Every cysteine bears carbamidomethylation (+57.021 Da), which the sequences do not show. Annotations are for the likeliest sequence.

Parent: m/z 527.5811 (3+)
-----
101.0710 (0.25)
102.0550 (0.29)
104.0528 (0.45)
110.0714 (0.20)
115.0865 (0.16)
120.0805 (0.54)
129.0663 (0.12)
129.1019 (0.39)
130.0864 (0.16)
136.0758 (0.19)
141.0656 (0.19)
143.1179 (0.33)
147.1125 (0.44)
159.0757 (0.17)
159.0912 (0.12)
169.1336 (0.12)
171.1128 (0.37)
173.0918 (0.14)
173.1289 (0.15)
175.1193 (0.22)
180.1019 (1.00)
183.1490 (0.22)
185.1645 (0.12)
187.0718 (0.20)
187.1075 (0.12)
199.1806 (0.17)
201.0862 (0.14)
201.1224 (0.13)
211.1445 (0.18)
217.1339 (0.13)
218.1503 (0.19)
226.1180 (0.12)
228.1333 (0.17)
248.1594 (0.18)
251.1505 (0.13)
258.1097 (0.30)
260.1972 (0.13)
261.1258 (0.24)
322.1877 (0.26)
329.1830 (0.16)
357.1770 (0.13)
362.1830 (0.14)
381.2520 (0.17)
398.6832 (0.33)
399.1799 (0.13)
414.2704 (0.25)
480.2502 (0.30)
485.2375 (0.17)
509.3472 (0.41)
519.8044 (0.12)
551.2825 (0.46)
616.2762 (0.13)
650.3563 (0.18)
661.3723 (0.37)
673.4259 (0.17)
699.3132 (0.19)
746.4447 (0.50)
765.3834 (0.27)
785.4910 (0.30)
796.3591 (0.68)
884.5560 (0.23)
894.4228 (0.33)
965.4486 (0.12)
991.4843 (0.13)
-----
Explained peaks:
- 147.1125: y(1)
- 248.1594: y(2)
- 480.2502: y(4)
- 551.2825: y(5)
- 650.3563: y(6)
- 765.3834: y(7)
- 894.4228: y(8)
- 965.4486: y(9)
- 187.0718: b(2)
- 258.1097: b(3)
- 357.1770: b(4)
- 485.2375: b(5)
- 616.2762: b(6)
- 129.1019: y(1)-H2O
- 130.0864: y(1)-NH3
- 159.0757: a(2)
- 329.1830: a(4)
- 101.0710: imm(Q)
- 102.0550: imm(E)
- 104.0528: imm(M)
Rank 1: ADAVQMAEDVATMTK
Confidence in the match: confident
Formula: C64H109N17O25S2 | Monoisotopic mass: 1579.7222 Da | Mass error: -0.5 ppm | Explained intensity: 33% | Cleavages seen: 12 of 14 | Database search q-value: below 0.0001

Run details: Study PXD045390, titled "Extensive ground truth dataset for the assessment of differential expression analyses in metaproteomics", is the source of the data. Proteolysis was carried out with trypsin. Measured on Orbitrap Exploris 480 (HCD).